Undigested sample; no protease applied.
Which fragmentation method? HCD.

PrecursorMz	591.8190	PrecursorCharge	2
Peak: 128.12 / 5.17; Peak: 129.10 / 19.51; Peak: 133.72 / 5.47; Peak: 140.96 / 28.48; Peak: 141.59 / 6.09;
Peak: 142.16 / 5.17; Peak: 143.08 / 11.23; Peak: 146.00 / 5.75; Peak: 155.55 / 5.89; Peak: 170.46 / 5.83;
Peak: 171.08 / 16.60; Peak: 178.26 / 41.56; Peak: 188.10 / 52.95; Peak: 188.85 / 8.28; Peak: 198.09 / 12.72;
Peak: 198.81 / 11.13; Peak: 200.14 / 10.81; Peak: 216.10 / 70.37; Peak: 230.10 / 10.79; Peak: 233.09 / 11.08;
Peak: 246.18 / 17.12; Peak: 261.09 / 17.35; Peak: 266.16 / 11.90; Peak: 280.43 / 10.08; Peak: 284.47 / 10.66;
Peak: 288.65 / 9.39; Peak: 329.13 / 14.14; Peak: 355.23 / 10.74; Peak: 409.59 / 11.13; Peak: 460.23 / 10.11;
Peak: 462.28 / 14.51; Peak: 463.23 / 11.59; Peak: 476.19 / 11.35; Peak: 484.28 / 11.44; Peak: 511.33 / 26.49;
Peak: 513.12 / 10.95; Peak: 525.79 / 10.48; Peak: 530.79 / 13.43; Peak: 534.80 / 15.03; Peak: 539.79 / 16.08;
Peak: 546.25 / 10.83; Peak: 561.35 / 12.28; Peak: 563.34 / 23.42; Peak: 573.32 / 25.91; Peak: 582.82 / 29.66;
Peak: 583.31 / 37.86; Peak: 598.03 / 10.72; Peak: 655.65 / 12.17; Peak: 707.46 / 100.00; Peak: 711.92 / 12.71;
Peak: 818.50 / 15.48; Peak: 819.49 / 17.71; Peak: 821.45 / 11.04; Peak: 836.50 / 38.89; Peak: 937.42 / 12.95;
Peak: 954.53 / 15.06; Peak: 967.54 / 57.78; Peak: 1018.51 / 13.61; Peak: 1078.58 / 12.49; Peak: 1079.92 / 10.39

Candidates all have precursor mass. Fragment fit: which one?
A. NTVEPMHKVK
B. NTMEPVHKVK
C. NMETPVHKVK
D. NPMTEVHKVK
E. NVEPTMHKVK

B

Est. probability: 99%
Assigned peaks: y6+ 707.46, b2+ 216.10, y8+ 967.54, a2+ 188.10, y7+ 836.50, p-H2O++ M+1 583.31, p-H2O++ 582.82, y4+ 511.33, y1-H2O+ 129.10, int(ME) 261.09, y2+ 246.18, y9++ 534.80, int(PVHK) 462.28, b3-H2O+ 329.13, b9-H2O+ 1018.51, b2-H2O+ 198.09, int(PVHKV) 561.35, int(HK) 266.16, int(EPVH) 463.23, y8++ 484.28, b4+ 476.19, int(TM) 233.09, y9-H2O++ 525.79, b8-H2O++ 460.23